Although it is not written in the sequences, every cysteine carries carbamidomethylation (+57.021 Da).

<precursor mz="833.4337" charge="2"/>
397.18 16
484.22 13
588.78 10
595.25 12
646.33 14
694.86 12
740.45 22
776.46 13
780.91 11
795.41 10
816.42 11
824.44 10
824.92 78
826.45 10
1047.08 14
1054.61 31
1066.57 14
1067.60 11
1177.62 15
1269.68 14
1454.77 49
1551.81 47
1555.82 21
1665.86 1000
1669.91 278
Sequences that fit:
- NPNASEPK[Lactyl]HLLVM[Oxidation]K [0.15]
- NPNASEPKHLLVM[Oxidation]K[Lactyl] [0.15]
- NPNASEP[Oxidation]K[Lactyl]HLLVMK [0.10]
- other [0.60]
Observed mass: 1664.853 Da
Fragment matches (first sequence): 1269.68 = y10, 1454.77 = y12 +NA, 1551.81 = y13 +P, 397.18 = b4, 484.22 = b5 +S, 595.25 = b6-H2O, 824.44 = parent-H2O 2+, 824.92 = parent-NH3 2+, 1665.86 = parent

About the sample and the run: The sample originates from Mus musculus. Sample details: material: kidney. Protein digestion was performed with trypsin. Measured on timsTOF Pro. The peak lists were processed by MaxQuant, which moves fragments of known charge to their 1+ m/z.